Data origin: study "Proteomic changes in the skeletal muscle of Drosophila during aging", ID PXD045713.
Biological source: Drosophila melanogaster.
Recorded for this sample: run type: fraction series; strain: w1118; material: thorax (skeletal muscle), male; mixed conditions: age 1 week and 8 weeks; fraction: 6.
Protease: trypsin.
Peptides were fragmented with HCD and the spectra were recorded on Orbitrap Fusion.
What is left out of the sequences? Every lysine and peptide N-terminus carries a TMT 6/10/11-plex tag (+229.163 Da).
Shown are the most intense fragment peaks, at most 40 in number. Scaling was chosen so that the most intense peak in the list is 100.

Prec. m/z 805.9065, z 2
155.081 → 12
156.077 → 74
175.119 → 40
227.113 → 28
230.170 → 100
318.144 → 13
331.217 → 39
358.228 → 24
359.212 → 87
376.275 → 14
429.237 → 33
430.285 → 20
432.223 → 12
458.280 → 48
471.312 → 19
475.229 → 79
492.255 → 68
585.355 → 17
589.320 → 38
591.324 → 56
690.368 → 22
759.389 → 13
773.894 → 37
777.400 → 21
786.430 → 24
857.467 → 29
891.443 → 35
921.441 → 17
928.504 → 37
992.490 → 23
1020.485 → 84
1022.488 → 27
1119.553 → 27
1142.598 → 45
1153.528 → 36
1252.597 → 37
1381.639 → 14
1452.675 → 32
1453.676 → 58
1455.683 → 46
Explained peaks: 175.119 y1, 492.255 y4, 591.324 y5, 921.441 y8, 1022.488 y9, 1153.528 y10, 1252.597 y11, 359.212 b1, 458.280 b2, 589.320 b3, 690.368 b4, 777.400 b5, 891.443 b6, 1020.485 b7, 1119.553 b8, 475.229 y4-NH3, 759.389 b5-H2O, 331.217 a1, 430.285 a2, 992.490 a7, 155.081 PG internal, 318.144 PGY internal, 230.170 tag ion
Sequence: EVMTSNEVPGYR
P(correct): 99%
Mods: only the fixed ones; Chemical formula: C66[13C]4H112N17[15N]O23S; Monoisotopic mass: 1609.7973 Da; Error: +0.7 ppm; Intensity explained: 63%; Source protein: Scavenger receptor class B member 1 (emp, Q8IGY0); Protein positions: 382-393; Taxon: Drosophila melanogaster; Measured neutral mass: 1609.798 Da